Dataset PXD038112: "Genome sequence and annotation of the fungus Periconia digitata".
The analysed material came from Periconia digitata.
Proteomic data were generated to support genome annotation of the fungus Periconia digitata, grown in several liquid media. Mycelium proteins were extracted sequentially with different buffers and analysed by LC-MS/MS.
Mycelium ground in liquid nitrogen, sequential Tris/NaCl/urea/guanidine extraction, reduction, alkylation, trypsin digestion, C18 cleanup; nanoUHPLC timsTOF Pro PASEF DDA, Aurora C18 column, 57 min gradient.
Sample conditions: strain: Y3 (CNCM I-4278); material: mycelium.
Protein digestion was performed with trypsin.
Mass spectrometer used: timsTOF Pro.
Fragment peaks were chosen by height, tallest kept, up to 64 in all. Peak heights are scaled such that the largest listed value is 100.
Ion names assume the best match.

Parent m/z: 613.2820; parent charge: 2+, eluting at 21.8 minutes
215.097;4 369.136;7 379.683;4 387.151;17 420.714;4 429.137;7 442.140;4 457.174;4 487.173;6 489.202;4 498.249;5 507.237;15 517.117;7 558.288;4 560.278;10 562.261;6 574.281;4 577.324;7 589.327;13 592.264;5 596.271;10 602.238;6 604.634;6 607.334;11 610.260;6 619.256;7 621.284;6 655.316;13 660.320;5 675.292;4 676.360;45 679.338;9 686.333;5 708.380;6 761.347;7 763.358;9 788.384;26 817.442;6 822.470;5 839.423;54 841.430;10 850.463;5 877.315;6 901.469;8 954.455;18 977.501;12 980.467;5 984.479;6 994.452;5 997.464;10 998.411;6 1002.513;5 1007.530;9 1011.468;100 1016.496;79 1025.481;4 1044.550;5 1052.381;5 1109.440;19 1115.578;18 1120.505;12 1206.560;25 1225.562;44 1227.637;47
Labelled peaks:
mz,ion
369.136,b4-H2O
387.151,b4
589.327,y5
676.360,y6
839.423,y7
954.455,y8
994.452,y9-NH3
1011.468,y9
1225.562,precursor
ID: DVGDYSVTVDR (near certain, 99%)
Precursor error: -10.4 ppm
Bond coverage: 5 of 10
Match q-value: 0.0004
Source protein: Uncharacterized protein (PDIGIT_LOCUS15321, A0A9W4UXC8)
Taxon: Periconia digitata
Order taken from the database: D1-V2, V7-R11